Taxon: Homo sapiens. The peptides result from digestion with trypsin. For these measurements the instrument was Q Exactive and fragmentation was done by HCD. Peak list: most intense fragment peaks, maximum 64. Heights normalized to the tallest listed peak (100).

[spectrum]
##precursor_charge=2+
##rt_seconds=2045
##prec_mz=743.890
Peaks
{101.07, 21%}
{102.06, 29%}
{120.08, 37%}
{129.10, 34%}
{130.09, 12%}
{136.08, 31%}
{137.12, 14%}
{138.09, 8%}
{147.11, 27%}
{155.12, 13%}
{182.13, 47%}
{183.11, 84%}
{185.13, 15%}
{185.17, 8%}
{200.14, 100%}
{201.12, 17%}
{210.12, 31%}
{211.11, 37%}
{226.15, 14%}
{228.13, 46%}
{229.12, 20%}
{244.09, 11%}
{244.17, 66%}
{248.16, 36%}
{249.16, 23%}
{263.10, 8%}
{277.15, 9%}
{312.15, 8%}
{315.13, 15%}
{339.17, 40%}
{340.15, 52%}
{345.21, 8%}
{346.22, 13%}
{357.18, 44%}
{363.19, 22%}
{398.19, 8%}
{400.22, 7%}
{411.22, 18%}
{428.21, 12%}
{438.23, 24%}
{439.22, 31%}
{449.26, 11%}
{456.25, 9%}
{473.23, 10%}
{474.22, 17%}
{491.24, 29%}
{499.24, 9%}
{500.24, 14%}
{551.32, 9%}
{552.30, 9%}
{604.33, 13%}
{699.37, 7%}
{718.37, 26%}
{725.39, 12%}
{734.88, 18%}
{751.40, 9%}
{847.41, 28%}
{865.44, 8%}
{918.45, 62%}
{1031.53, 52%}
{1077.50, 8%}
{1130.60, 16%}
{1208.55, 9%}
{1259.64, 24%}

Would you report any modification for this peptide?
No, none to report.

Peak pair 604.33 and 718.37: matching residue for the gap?
A difference of 114.04 is observed; it matches asparagine (N), residue mass 114.04.

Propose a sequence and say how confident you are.
QVEVLAENIQDTK
Certainty: confident

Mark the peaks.
147.11 -> y1; 248.16 -> y2; 363.19 -> y3; 491.24 -> y4; 604.33 -> y5; 718.37 -> y6; 847.41 -> y7; 918.45 -> y8; 1031.53 -> y9; 1130.60 -> y10; 1259.64 -> y11; 228.13 -> b2; 357.18 -> b3; 129.10 -> y1-H2O; 130.09 -> y1-NH3; 473.23 -> y4-H2O; 474.22 -> y4-NH3; 210.12 -> b2-H2O; 211.11 -> b2-NH3; 339.17 -> b3-H2O; 340.15 -> b3-NH3; 438.23 -> b4-H2O; 439.22 -> b4-NH3; 551.32 -> b5-H2O; 552.30 -> b5-NH3; 751.40 -> b7-H2O; 865.44 -> b8-H2O; 101.07 -> a1; 200.14 -> a2; 734.88 -> precursor-H2O(2+); 185.13 -> internal LA; 201.12 -> internal VE-CO; 229.12 -> internal VE; 244.09 -> internal EN; 315.13 -> internal AEN; 428.21 -> internal LAEN; 102.06 -> immonium E

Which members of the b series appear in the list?
b2 and b3.

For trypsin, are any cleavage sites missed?
It has none.

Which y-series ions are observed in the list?
y1, y2, y3, y4, y5, y6, y7, y8, y9, y10 and y11.

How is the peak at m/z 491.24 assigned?
The identity of the m/z 491.24 peak is y4: the last 4 residues (QDTK), charge 1+.